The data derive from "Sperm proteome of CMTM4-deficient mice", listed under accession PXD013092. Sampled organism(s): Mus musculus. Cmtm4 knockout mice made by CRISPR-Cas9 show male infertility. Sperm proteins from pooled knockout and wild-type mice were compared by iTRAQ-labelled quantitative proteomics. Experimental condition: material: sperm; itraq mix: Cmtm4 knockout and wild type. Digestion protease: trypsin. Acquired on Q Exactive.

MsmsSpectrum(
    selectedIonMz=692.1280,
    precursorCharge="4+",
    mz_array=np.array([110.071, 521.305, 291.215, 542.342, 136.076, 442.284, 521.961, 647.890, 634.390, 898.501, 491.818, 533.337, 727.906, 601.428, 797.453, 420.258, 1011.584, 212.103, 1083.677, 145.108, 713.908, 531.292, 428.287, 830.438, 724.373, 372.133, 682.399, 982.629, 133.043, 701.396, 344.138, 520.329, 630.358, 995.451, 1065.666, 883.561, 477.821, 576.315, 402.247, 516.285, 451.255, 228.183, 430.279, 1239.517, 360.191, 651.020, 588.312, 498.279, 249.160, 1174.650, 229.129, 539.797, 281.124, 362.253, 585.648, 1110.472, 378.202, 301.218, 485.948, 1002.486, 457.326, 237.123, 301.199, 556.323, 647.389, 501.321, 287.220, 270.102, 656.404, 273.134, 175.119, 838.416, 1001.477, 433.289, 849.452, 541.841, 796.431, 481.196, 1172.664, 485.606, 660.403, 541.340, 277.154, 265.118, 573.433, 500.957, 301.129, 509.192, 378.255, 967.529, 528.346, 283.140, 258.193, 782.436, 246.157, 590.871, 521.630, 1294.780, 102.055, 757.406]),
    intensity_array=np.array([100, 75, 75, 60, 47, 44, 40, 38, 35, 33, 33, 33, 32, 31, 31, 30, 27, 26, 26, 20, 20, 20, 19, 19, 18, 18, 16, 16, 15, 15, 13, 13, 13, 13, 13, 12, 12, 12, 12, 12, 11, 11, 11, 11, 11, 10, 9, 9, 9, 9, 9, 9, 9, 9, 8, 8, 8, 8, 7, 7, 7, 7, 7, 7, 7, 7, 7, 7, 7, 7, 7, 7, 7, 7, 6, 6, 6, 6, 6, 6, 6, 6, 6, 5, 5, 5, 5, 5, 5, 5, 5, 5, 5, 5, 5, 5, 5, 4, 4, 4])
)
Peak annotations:
mz,ion
291.215,y1
420.258,y2
521.305,y3
634.390,y4
797.453,y5
898.501,y6
1011.584,y7
1174.650,y8
258.193,b1
601.428,b3
301.218,b3++
378.255,b5++
883.561,b6
442.284,b6++
982.629,b7
491.818,b7++
1083.677,b8
542.342,b8++
590.871,b9++
1294.780,b10
647.890,b10++
727.906,b11++
796.431,b12++
531.292,b12+++
585.648,b13+++
402.247,y2-H2O
1065.666,b8-H2O
533.337,b8-H2O++
573.433,a3
212.103,internal PN
237.123,internal TY-CO
249.160,internal YL-CO
265.118,internal TY
273.134,internal HY-CO
277.154,internal YL
283.140,internal PGQ
301.129,internal HY
360.191,internal YLT-H2O
372.133,internal PNC(+57.02)
378.202,internal YLT
509.192,internal PNC(+57.02)H
102.055,E immonium
110.071,H immonium
133.043,C(cam) immonium
136.076,Y immonium
145.108,cleaved tag
Possible identities:
- (+144.10)-LAK(+144.10)PGQVTPNC(+57.02)HYLTYITEK(+144.10) - 0.99
PTMs: an iTRAQ 4-plex tag on the N-terminus, an iTRAQ 4-plex tag on K3, carbamidomethylation on C11 and an iTRAQ 4-plex tag on K20
Elemental formula: C117[13C]9H201N30[15N]3O34S
Mass error: -4.3 ppm
Protein match: Inactive ribonuclease-like protein 10 (Rnase10, Q9D5A9)
Position in protein: 174-193
Precursor neutral mass: 2764.483 Da